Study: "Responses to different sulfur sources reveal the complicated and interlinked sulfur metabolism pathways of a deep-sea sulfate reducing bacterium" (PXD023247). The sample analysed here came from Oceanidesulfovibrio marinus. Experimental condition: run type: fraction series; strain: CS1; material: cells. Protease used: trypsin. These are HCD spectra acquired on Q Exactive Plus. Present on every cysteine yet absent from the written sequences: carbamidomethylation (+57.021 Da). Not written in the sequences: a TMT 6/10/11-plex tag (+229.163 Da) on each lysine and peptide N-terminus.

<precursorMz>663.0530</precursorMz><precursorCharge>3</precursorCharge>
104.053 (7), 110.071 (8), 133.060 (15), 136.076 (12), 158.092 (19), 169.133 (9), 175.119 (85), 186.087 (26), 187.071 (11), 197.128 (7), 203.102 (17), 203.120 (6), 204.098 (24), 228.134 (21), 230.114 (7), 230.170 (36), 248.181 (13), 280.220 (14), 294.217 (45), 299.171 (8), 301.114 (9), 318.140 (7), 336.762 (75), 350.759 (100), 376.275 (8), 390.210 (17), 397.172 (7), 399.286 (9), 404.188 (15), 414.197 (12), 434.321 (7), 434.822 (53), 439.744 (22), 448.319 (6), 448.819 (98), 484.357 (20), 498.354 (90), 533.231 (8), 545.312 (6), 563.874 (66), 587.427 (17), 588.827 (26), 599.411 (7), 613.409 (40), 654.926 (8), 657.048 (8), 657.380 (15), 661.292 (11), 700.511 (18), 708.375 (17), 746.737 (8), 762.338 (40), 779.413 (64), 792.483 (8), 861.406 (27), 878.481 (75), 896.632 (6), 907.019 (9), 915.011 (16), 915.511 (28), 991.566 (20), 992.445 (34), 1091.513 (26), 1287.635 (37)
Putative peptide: KIPVVMVTQENDR (confidence 99%)
Formula: C81[13C]8H153N21[15N]2O25S | Theoretical neutral mass: 1986.1338 Da | Explained intensity: 57% | Bond coverage: 11 of 12 | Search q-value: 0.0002 | Observed mass: 1986.137 Da
Explained peaks:
175.12  y1
404.19  y3
533.23  y4
661.29  y5
762.34  y6
861.41  y7
992.45  y8
1091.51  y9
1287.64  y11
587.43  b1
294.22  b1++
700.51  b2
350.76  b2++
399.29  b3++
896.63  b4
448.82  b4++
498.35  b5++
563.87  b6++
613.41  b7++
792.48  b10++
907.02  b12++
158.09  y1-NH3
654.93  b8-H2O++
657.05  prec-H2O+++
657.38  prec-NH3+++
169.13  PV-CO internal
197.13  PV internal
230.11  TQ internal
104.05  imm(M)
230.17  whole tag